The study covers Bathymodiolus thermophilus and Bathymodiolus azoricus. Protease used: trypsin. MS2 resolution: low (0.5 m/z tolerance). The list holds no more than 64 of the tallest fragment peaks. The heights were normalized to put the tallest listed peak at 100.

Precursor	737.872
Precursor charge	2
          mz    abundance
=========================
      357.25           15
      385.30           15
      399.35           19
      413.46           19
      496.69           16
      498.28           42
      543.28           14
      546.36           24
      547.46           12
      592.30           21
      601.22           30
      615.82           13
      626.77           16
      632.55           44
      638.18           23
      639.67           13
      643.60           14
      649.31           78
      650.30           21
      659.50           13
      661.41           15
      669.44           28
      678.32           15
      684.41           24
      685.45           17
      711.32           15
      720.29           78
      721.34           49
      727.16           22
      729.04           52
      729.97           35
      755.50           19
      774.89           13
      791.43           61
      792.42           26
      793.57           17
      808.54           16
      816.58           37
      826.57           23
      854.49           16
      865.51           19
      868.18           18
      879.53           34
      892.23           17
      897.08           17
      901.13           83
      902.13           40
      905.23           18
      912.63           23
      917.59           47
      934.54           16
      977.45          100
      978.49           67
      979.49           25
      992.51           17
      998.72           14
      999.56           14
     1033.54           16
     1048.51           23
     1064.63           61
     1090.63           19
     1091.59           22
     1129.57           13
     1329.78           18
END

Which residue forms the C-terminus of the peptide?
That is lysine (K).

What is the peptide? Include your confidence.
VGDLIWAAGDMQAK (confidence 0.99)

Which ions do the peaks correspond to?
357.25,a4
385.30,b4
498.28,b5
592.30,y5
649.31,y6
650.30,y6 M+1
684.41,b6
720.29,y7
729.04,precursor-H2O^2
755.50,b7
791.43,y8
792.42,y8 M+1
808.54,b8-H2O
826.57,b8
865.51,b9-H2O
977.45,y9
978.49,y9 M+1
1090.63,y10
1129.57,b11

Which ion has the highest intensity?
m/z 977.45 represents y9, namely the last 9 residues (WAAGDMQAK), charge 1+.